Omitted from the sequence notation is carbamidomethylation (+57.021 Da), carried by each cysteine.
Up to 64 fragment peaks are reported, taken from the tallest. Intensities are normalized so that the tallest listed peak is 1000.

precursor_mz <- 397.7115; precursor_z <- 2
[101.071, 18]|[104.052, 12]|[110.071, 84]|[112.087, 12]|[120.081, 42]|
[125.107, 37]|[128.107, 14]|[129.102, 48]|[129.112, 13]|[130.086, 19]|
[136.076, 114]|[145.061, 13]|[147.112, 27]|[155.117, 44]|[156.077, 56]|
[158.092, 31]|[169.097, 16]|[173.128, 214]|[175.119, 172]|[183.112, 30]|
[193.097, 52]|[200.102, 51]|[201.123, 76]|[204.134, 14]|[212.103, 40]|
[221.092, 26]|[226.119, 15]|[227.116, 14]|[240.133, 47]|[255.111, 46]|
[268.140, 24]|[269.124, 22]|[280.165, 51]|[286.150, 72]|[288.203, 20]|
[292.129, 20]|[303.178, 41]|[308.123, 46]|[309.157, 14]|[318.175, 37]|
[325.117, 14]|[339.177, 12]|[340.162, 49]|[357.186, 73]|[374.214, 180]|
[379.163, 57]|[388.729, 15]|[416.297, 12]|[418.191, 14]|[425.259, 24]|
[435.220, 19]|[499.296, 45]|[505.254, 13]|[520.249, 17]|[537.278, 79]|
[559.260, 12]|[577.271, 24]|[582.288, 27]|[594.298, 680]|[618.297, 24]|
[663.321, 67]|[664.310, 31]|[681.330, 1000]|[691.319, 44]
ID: LSGYAQR
Confidence: very strong
Modified residues: none
Error: +0.2 ppm
Explained intensity: 76%
Measured neutral mass: 793.408 Da
Order taken from the database: none
Identified fragments:
101.071  imm Q
112.087  imm R-NH3
129.112  imm R
136.076  imm Y
145.061  internal SG
158.092  y1-NH3
173.128  a2
175.119  y1
183.112  b2-H2O
193.097  internal GY-CO
200.102  internal AQ
201.123  b2
221.092  internal GY
240.133  b3-H2O
286.150  y2-NH3
292.129  internal GYA
303.178  y2
308.123  internal SGY
357.186  y3-NH3
374.214  y3
379.163  internal SGYA
520.249  y4-NH3
537.278  y4
577.271  y5-NH3
594.298  y5
663.321  y6-H2O
664.310  y6-NH3
681.330  y6

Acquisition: Cleavage enzyme: trypsin. The measurements were made on Orbitrap Fusion Lumos.